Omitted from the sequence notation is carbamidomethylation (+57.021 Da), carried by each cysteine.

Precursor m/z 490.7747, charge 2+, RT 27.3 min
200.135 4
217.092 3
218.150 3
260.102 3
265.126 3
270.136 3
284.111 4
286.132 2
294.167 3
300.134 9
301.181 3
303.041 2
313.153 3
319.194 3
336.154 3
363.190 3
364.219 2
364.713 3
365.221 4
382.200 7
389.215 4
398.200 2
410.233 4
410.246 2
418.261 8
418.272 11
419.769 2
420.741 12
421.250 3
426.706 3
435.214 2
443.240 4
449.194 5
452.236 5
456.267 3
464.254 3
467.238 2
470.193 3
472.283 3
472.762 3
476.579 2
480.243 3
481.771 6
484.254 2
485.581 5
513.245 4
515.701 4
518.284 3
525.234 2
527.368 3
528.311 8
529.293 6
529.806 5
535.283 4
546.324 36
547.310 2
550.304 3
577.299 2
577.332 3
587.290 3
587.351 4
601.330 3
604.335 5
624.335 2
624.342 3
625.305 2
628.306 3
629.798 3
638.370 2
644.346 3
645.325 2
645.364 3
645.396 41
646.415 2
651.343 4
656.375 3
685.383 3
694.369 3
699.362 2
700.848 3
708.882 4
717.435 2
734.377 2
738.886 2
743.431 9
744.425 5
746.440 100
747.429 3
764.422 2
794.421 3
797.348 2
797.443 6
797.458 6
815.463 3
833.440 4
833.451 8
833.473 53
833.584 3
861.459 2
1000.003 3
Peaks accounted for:
ion	m/z
y7	746.440
y8	833.473
y6	645.396
y5	546.324
y4	418.261
y5-H2O	528.311
y5-NH3	529.293
parent-H2O²⁺	481.771
b6-H2O	644.346
y3	319.194
y2	218.150
b3	336.154
y7-H2O²⁺	364.713
y8-H2O	815.463
b6-NH3	645.325
Likeliest peptide: FSTVQVTAK
ID confidence: 99%
Alternatives: none close
Formula: C44H73N11O14
Calculated mass: 979.5338 Da
Bonds covered: 7 of 8
Taxon: Candidatus Lokiarchaeum
Measured neutral mass: 979.535 Da

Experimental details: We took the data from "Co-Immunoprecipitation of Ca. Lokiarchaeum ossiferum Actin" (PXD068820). The sample derives from Candidatus Lokiarchaeum ossiferum. Recorded for this sample: material: formaldehyde-crosslinked cell lysate; treatment: IgG beads (control); extract: immunoprecipitation, on-bead digest. The enzyme used for digestion was trypsin. Measured on timsTOF HT.